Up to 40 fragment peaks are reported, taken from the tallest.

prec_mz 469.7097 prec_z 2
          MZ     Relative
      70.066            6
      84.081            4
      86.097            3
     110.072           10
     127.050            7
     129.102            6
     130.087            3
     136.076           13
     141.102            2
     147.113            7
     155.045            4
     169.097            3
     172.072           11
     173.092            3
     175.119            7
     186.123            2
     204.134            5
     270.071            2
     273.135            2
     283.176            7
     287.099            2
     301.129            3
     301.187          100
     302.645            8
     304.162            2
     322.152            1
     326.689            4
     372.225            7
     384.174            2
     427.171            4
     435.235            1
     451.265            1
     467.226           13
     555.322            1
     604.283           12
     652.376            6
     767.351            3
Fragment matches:
- y1, 175.12
- y2, 304.16
- y3, 467.23
- y4, 604.28
- y4 2+, 302.65
- y5, 767.35
- y5 2+, 384.17
- b2, 172.07
- b2-NH3, 155.05
- immonium H, 110.07
- immonium Y, 136.08
First choice: GNYHYER
Probability correct: 99%
PTMs: none
Elemental formula: C41H55N13O13
Calculated monoisotopic mass: 937.4042 Da
Intensity explained: 31%
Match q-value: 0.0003
From protein: NADH-cytochrome b5 reductase 1 (CBR1, P38626)
Residues: 137-143
Protein's organism: Saccharomyces cerevisiae
Order taken from the database: G1-N2

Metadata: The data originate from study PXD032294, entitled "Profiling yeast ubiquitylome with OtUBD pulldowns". Sample source (organism): Saccharomyces cerevisiae. Experimental condition: material: whole cell lysate, affinity pulldown eluate; medium: YPD; time: mid-exponential phase. Peptides were produced with trypsin as the protease. Data were collected on Q Exactive.